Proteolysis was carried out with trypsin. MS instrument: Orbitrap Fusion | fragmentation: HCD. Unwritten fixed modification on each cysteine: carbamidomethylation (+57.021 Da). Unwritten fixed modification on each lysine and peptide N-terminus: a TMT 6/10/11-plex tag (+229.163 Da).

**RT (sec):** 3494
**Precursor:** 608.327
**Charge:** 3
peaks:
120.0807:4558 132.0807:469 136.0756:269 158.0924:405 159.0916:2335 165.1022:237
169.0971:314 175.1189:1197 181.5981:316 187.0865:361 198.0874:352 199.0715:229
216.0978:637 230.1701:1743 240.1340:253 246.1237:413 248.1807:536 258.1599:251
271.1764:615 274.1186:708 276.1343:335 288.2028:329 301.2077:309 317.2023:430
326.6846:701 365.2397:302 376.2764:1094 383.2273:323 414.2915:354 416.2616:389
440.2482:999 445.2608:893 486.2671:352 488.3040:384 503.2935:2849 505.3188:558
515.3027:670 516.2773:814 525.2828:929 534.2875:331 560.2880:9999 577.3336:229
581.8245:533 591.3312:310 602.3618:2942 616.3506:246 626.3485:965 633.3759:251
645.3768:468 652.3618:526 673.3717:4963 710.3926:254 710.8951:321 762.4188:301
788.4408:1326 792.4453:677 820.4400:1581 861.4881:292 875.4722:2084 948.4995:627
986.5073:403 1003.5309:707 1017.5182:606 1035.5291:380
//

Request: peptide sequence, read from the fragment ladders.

For the precursor at m/z 608.327 in charge state 3+, the neutral mass is 1821.959 Da.

y fragments, read from the C-terminus, starting with one water and one proton (19.018):
y1 175.1189: +156.1011 = R
y2 288.2028: +113.0839 = L/I
y3 416.2616: +128.0588 = Q
y4 503.2935: +87.0319 = S
y5 602.3618: +99.0683 = V
y6 788.4408: +186.0790 = W
y7 875.4722: +87.0314 = S
y8 1003.5309: +128.0587 = Q
From the end of the y ladder to the whole peptide (MH+): 819.44 = residues left unassigned

b ladder (N-terminus first), start = proton (1.007):
b1 317.2023: +316.1950 = S with the terminal +229.16
b2 445.2608: +128.0585 = Q
b3 560.2880: +115.0272 = D
b4 673.3717: +113.0837 = L/I
b5 820.4400: +147.0683 = F
b6 948.4995: +128.0595 = Q
b7 1035.5291: +87.0296 = S

With a calculated mass of 1821.958 Da, SQDLFQSWVSQLR is the matched peptide. These steps cannot tell L from I.

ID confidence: very high, 99%
Explained peaks: immonium F (120.0807); y(1)-17 (158.0924); immonium W (159.0916); y(1) (175.1189); int(QS-18) (198.0874); int(QS) (216.0978); whole tag (230.1701); int(SW-28) (246.1237); y(2)-17 (271.1764); int(SW) (274.1186); int(FQ) (276.1343); y(2) (288.2028); b(1) (317.2023); y(3) (416.2616); b(2) (445.2608); y(4)-17 (486.2671); y(4) (503.2935); b(3) (560.2880); y(5) (602.3618); a(4) (645.3768); b(4) (673.3717); y(6) (788.4408); a(5) (792.4453); b(5) (820.4400); y(7) (875.4722); b(6) (948.4995); y(8)-17 (986.5073); y(8) (1003.5309); b(7)-18 (1017.5182); b(7) (1035.5291)